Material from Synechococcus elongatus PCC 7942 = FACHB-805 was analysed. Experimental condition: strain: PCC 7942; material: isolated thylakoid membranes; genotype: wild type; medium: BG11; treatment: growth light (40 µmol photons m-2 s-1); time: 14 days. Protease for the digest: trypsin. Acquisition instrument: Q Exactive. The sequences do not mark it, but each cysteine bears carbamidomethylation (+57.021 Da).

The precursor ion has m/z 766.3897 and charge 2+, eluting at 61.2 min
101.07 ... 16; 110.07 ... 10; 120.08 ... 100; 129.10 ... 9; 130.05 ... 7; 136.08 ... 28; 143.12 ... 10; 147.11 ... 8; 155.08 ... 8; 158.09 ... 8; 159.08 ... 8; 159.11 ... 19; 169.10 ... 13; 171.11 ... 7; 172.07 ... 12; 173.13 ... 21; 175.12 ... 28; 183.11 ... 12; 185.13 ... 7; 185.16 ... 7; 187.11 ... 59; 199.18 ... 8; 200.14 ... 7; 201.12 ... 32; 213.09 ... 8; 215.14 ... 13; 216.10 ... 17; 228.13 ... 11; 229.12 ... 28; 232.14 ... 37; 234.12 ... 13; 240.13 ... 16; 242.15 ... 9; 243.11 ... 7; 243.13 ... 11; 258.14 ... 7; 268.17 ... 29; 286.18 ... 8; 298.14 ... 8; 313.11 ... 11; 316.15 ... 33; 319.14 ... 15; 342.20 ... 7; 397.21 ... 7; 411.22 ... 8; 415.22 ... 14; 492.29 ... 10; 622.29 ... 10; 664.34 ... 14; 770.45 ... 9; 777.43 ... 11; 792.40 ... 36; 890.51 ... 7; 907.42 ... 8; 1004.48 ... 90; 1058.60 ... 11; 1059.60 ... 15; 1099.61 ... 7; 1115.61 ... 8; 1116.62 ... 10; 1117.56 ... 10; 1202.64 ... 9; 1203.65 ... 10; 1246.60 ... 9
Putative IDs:
1. VSVELPDGLFQDGR [very strong]
Formula: C67H106N18O23; Calculated monoisotopic mass: 1530.7678 Da; Intensity explained: 64%; Bond coverage: 9 of 13; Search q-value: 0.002; Source protein: Type IV pilus assembly protein PilM (Synpcc7942_2453, Q31KD6); Residues: 43-56; Organism: Synechococcus elongatus; Measured neutral mass: 1530.765 Da; Peptide ends: one end was not made by the enzyme; Residues whose order the peaks leave open: V1-S2, G8-L9, F10-D12
Fragment matches: 101.07 is imm Q | 120.08 is imm F | 143.12 is int(GL-CO) | 158.09 is y1-NH3 | 159.11 is a2 | 169.10 is b2-H2O | 171.11 is int(GL) | 175.12 is y1 | 187.11 is b2 | 201.12 is int(VE-CO) | 213.09 is int(PD) | 215.14 is int(EL-CO) | 229.12 is int(VE) | 232.14 is y2 | 243.13 is int(EL) | 268.17 is b3-H2O | 286.18 is b3 | 298.14 is int(SVE-H2O) | 316.15 is int(SVE) | 342.20 is int(VEL) | 397.21 is b4-H2O | 415.22 is b4 | 622.29 is y5 | 664.34 is y12-H2O++ | 792.40 is y7 | 907.42 is y8 | 1004.48 is y9 | 1117.56 is y10 | 1246.60 is y11